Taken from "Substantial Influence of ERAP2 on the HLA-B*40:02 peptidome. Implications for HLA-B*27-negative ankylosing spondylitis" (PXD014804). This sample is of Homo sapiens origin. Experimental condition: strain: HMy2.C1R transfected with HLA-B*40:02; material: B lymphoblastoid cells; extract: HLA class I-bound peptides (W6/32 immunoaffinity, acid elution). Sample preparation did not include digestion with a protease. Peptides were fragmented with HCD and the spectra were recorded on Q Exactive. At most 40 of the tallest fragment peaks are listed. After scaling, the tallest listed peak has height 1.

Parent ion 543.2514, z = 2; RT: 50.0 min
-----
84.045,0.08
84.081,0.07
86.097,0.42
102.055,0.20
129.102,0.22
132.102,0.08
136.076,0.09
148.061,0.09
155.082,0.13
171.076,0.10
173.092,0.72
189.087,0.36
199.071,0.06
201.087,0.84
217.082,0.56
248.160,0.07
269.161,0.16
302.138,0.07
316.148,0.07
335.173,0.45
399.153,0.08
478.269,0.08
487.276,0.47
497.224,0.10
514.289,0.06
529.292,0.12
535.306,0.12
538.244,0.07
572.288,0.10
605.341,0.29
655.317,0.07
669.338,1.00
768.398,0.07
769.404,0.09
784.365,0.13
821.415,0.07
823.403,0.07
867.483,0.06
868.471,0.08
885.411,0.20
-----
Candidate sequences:
1. AETDPGM[Oxidation]VHL, firm
Modified residues: oxidation on M7 | Molecular formula: C45H72N12O17S | Organism: Homo sapiens | Stretches of unproven order: A1-E2, G6-V8
Fragment ions:
132.102 y1+
269.161 y2+
572.288 y5+
669.338 y6+
335.173 y6++
784.365 y7+
885.411 y8+
201.087 b2+
302.138 b3+
605.341 y6-CH4SO+
821.415 y8-CH4SO+
399.153 b4-H2O+
173.092 a2+
155.082 PG internal
189.087 TD-CO internal
199.071 TD-H2O internal
217.082 TD internal
538.244 PGM[Oxidation]VH internal
84.045 imm. E-H2O
86.097 imm. L/I
102.055 imm. E